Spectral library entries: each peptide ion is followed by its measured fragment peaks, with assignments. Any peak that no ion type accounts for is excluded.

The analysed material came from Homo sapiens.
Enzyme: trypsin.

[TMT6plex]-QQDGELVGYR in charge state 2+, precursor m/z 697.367
112.087 | 102 = imm R-NH3; 136.076 | 220 = imm Y; 158.092 | 243 = y1-NH3; 175.119 | 778 = y1; 230.170 | 999 = whole tag; 300.155 | 55 = int(GEL); 321.158 | 84 = y2-NH3; 330.236 | 196 = a1
358.229 | 259 = b1; 378.174 | 89 = y3-NH3; 395.203 | 66 = y3; 486.289 | 54 = b2; 494.271 | 86 = y4; 601.315 | 338 = b3; 607.359 | 187 = y5; 658.336 | 82 = b4
759.387 | 69 = a5; 787.380 | 477 = b5; 793.419 | 689 = y7; 872.466 | 63 = a6; 900.458 | 324 = b6; 1036.498 | 101 = y9; 1056.548 | 87 = b8; 1219.604 | 81 = b9
Est. probability: 0.99

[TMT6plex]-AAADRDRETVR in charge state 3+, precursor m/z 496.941
112.087 | 228 = imm R-NH3; 157.108 | 151 = y1-H2O; 175.119 | 999 = y1; 230.170 | 282 = whole tag; 272.136 | 45 = int(DR); 273.212 | 142 = a1; 274.188 | 87 = y2; 301.207 | 138 = b1
330.693 | 133 = y5²⁺; 344.247 | 41 = a2; 357.222 | 43 = y3-H2O; 372.245 | 188 = b2; 375.235 | 274 = y3; 443.282 | 195 = b3; 457.744 | 121 = y7-NH3²⁺; 486.266 | 106 = y4-H2O
504.278 | 299 = y4; 558.309 | 541 = b4; 599.800 | 39 = b9-NH3²⁺; 660.380 | 99 = y5; 758.379 | 57 = y6-NH3; 829.439 | 43 = b6
Est. probability: 0.99

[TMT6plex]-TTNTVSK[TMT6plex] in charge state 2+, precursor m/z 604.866
230.170 | 999 = whole tag; 303.223 | 138 = a1; 331.218 | 246 = b1; 376.275 | 245 = y1; 404.273 | 22 = a2; 432.267 | 85 = b2; 463.308 | 408 = y2; 546.308 | 157 = b3
562.376 | 177 = y3; 619.362 | 95 = a4; 629.348 | 46 = b4-H2O; 647.355 | 276 = b4; 663.426 | 139 = y4; 718.430 | 76 = a5; 728.414 | 42 = b5-H2O; 746.424 | 206 = b5
777.468 | 109 = y5; 833.460 | 81 = b6; 878.511 | 176 = y6
Est. probability: 0.99

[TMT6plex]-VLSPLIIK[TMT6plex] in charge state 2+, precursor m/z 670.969
230.170 | 999 = whole tag; 301.243 | 482 = a1; 324.228 | 75 = int(PLI); 329.239 | 633 = b1; 376.275 | 484 = y1; 442.323 | 495 = b2; 489.362 | 320 = y2; 529.356 | 449 = b3
602.442 | 244 = y3; 739.491 | 269 = b5; 812.576 | 411 = y5; 852.574 | 95 = b6; 899.611 | 261 = y6; 1012.699 | 81 = y7
Est. probability: 0.99